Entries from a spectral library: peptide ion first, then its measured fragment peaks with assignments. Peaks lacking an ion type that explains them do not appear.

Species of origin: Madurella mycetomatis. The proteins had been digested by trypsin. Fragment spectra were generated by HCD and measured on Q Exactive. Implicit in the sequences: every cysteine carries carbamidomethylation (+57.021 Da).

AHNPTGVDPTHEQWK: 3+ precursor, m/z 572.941
147.113 15 y1
159.092 19 imm W
171.113 14 int. PT-CO
181.109 22 a2
199.108 12 int. PT
209.104 100 b2
212.103 11 int. NP
239.114 9 int. TH
252.108 11 int. HN
267.108 9 int. HE
305.135 15 b3-H2O
323.146 30 b3
364.180 8 y5++
443.241 14 y3-H2O
444.228 10 y3-NH3
463.231 9 y7++
465.209 9 int. PTHE
470.224 16 int. PTGVD
590.296 15 y4
593.264 14 int. PTHEQ
727.358 16 y5
779.348 11 int. PTHEQW
925.452 34 y7
1040.476 8 y8
1196.572 8 y10
Estimated confidence: 99%

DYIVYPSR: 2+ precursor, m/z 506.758
157.096 4 int. PS-CO
158.092 6 y1-NH3
167.081 4 int. PS-H2O
175.119 26 y1
185.092 4 int. PS
185.165 10 int. IV-CO
213.160 4 int. IV
251.102 100 a2
262.152 4 y2
279.097 29 b2
342.177 26 y3-NH3
359.203 23 y3
392.179 3 b3
522.266 39 y4
621.335 57 y5
734.418 26 y6
Estimated confidence: 99%